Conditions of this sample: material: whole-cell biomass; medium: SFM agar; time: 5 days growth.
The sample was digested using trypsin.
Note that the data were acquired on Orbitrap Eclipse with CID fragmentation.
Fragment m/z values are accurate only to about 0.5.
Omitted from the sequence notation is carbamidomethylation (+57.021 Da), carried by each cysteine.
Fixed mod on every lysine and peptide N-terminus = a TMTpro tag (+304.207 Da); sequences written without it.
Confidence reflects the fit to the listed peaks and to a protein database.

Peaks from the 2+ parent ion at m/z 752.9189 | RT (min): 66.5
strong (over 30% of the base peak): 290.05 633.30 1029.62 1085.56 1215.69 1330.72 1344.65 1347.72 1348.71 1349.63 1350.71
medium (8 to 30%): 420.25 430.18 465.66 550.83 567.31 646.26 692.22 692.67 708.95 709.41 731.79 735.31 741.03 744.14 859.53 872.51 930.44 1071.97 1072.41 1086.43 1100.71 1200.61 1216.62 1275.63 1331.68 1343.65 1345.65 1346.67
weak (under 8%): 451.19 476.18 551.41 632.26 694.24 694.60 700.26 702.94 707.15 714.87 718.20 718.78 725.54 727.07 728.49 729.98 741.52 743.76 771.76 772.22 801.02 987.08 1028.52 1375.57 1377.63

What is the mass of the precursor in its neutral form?
From (m/z − 1.00728) × 2 we get 1503.823 Da.

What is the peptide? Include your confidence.
DGGVIIAVADDR
P(correct): 0.99

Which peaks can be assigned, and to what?
y(2) at 290.05, y(4) at 476.18, y(6) at 646.26, y(8) at 872.51, y(10) at 1028.52, y(11) at 1085.56, b(1) at 420.25, b(4) at 633.30, b(6) at 859.53, b(7) at 930.44, b(8) at 1029.62, b(9) at 1100.71, b(10) at 1215.69, b(11) at 1330.72, y(7)-H2O at 741.52, b(5)-H2O at 728.49, parent-H2O 2+ at 744.14, y(11) M+1 at 1086.43, b(10) M+1 at 1216.62, b(11) M+1 at 1331.68

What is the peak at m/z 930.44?
mz=930.44; ion=b(7); description=the first 7 residues (DGGVIIA), charge 1+

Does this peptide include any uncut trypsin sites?
There are none.

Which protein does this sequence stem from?
YCII-related domain-containing protein (KY5_7083c, A0A291QK68), residues 45 to 56.

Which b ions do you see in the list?
b1, b4, b6, b7, b8, b9, b10 and b11.